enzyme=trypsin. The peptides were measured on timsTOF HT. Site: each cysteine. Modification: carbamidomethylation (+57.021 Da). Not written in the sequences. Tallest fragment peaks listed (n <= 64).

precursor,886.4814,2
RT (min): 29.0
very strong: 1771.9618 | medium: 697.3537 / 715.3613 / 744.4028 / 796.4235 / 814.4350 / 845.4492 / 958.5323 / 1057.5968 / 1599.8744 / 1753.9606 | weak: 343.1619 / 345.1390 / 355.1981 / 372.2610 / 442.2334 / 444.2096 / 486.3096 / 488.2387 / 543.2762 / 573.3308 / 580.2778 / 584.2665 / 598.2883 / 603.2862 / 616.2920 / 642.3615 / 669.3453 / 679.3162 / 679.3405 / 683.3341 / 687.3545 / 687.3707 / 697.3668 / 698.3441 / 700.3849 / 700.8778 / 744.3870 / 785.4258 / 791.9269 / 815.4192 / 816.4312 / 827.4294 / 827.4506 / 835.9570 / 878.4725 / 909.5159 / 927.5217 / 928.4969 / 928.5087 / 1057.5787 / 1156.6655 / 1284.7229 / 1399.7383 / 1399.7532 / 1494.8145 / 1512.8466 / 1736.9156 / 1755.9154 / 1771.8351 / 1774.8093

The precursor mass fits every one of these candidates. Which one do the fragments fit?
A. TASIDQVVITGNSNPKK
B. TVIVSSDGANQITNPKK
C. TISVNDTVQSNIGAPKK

A fits best.

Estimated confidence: firm, 99%
Peaks accounted for: 343.1619 DQV internal, 355.1981 b4-18, 372.2610 y3, 442.2334 DQVV internal, 444.2096 SIDQ internal, 486.3096 y4, 488.2387 b5, 573.3308 y5, 598.2883 b6-18, 616.2920 b6, 687.3707 y6, 697.3537 b7-18, 698.3441 b7-17, 700.3849 y13(2+), 715.3613 b7, 744.4028 y7, 791.9269 y15-17(2+), 796.4235 b8-18, 814.4350 b8, 827.4294 y8-18, 827.4506 y16-17(2+), 835.9570 y16(2+), 845.4492 y8, 909.5159 b9-18, 927.5217 b9, 958.5323 y9, 1057.5968 y10, 1156.6655 y11, 1284.7229 y12, 1399.7532 y13, 1494.8145 y14-18, 1512.8466 y14, 1599.8744 y15, 1771.9618 p